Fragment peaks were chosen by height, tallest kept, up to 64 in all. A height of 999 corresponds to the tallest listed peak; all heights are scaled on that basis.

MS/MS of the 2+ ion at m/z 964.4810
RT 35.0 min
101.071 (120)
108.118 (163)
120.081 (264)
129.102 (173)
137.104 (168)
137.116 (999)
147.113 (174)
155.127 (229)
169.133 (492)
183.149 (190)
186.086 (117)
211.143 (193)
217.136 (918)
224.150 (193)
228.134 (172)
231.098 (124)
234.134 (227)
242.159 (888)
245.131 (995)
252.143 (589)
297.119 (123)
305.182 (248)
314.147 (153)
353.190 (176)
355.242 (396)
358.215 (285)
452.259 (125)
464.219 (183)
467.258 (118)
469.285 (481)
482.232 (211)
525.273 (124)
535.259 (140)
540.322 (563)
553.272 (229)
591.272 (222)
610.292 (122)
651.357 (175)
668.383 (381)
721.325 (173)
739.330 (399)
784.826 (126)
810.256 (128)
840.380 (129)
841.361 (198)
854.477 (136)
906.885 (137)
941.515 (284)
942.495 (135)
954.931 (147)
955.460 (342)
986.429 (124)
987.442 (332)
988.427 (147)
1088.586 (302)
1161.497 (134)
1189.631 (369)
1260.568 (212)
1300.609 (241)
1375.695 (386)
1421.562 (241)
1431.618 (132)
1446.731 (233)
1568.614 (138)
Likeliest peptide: K(+8)DTEAGETFSSVQANLSK(+8)
Conf.: near certain
Competing matches: none found
Modified residues: a heavy SILAC label on K1 and a heavy SILAC label on K18 | Formula: C68[13C]12H130N18[15N]4O32 | Backbone bonds with an ion: 16 of 17 | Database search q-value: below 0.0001 | Protein match: Replication factor C subunit 1 (RFC1, P35251) | Position in protein: 243-260 | Taxon: Homo sapiens | Observed mass: 1926.947 Da | Order not fixed by the main ion series: K1-D2
Interpreted peaks:
m/z 155.127: y1+
m/z 242.159: y2+
m/z 355.242: y3+
m/z 469.285: y4+
m/z 540.322: y5+
m/z 668.383: y6+
m/z 854.477: y8+
m/z 941.515: y9+
m/z 1088.586: y10+
m/z 1189.631: y11+
m/z 1375.695: y13+
m/z 1446.731: y14+
m/z 252.143: b2+
m/z 353.190: b3+
m/z 482.232: b4+
m/z 553.272: b5+
m/z 610.292: b6+
m/z 739.330: b7+
m/z 840.380: b8+
m/z 987.442: b9+
m/z 1161.497: b11+
m/z 1260.568: b12+
m/z 137.116: y1-H2O+
m/z 452.259: y4-NH3+
m/z 651.357: y6-NH3+
m/z 234.134: b2-H2O+
m/z 464.219: b4-H2O+
m/z 535.259: b5-H2O+
m/z 721.325: b7-H2O+
m/z 224.150: a2+
m/z 525.273: a5+
m/z 186.086: int(AN)
m/z 228.134: int(VQ)
m/z 231.098: int(TE)
m/z 314.147: int(QAN)
m/z 101.071: immonium Q
m/z 120.081: immonium F

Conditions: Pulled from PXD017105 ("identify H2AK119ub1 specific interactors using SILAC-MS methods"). The sample was obtained from Homo sapiens. Sample details: strain: HEK293T; material: nuclear extract pull-down; extract: mononucleosome pull-down, in-gel digest; bait: H2AK119ub1 mononucleosome and unmodified H2A mononucleosome mixed. The digestion used trypsin. Acquisition: HCD on Q Exactive.